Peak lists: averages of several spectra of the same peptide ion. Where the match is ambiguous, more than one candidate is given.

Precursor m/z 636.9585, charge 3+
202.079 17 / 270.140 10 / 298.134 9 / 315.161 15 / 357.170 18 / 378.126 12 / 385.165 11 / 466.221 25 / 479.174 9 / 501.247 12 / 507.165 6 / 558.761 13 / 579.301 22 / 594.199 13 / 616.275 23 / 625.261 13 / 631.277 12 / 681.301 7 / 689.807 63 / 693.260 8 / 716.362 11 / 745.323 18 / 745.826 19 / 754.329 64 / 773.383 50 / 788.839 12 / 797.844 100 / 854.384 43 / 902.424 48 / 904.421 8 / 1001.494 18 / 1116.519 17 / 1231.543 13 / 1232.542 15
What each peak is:
m/z 797.84: y(14)^2
m/z 754.33: y(13)^2
m/z 689.81: y(12)^2
m/z 773.38: y(7)
m/z 902.42: y(8)
m/z 854.38: y(15)^2
m/z 466.22: y(4)
m/z 616.28: y(11)^2
m/z 579.30: y(5)
m/z 745.83: y(13)-18^2 M+1
m/z 745.32: y(13)-18^2
m/z 1001.49: y(9)
m/z 202.08: b(2)
m/z 1116.52: y(10)
m/z 1232.54: y(11) M+1
m/z 315.16: b(3)
m/z 558.76: y(10)^2
m/z 1231.54: y(11)
m/z 631.28: prec-17^3
m/z 501.25: y(9)^2
m/z 788.84: y(14)-18^2
m/z 378.13: internal FDD
m/z 716.36: y(6)
m/z 385.17: b(4)-17
m/z 298.13: b(3)-17
m/z 479.17: internal SEFD
m/z 507.17: internal EFDD
Candidate peptides:
  SNLSEFDDVEGHLGFDK: firm
Order not shown by the fragments: S1-N2, G14-K17

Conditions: The biological material was derived from Zea mays. The technique used to fragment the peptides was CID.